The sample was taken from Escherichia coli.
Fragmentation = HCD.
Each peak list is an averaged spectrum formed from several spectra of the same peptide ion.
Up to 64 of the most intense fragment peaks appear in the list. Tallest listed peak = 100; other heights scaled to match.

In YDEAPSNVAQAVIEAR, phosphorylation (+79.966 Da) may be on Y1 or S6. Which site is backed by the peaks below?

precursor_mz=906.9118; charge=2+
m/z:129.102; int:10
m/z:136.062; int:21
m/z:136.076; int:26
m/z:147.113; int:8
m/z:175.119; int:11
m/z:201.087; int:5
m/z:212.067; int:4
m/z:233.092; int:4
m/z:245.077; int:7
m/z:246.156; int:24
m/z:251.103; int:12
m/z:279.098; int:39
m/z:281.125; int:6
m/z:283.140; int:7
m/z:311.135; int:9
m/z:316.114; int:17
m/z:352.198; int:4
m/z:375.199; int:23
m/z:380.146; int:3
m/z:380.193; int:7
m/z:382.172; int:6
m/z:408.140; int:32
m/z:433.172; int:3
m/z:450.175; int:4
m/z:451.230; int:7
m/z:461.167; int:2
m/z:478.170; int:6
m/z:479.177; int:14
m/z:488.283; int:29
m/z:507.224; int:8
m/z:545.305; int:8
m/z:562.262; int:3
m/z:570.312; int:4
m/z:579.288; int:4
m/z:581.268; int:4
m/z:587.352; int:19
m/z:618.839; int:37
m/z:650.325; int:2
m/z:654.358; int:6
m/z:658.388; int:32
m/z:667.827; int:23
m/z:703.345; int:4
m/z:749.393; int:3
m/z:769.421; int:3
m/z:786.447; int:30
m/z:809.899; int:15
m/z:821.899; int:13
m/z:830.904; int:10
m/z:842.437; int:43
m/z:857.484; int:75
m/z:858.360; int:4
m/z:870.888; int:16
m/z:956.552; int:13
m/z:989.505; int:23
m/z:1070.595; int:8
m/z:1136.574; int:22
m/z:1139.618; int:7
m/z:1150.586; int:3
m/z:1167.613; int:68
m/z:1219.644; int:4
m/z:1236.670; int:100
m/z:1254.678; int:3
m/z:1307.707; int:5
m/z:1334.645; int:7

Agreement with b2 at 279.098, b3 at 408.140 and y12^2 at 667.827 is found for S6 but not for Y1. S6 bears the modification, and the peptide is YDEAPS(ph)NVAQAVIEAR.

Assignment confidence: 99%
Peak identities:
y1 +R	175.12
y2 +A	246.16
y3 +E	375.20
y4 +I	488.28
y5 +V	587.35
y6 +A	658.39
y7 +Q	786.45
y8 +A	857.48
y9 +V	956.55
y10 +N	1070.60
y12 +PS(ph)	1334.65
y12^2	667.83
y13^2 +A	703.35
b2 +YD	279.10
b3 +E	408.14
b4 +A	479.18
y7-NH3	769.42
y11-H3PO4	1139.62
y12-H3PO4	1236.67
y12-H3PO4^2	618.84
y13-H3PO4	1307.71
y13-H3PO4^2	654.36
b4-H2O	461.17
b8-H3PO4	858.36
a2	251.10
a3	380.15
EA internal	201.09
DE internal	245.08
DEA internal	316.11
PS(ph)NV internal	478.17
Imm-Y	136.08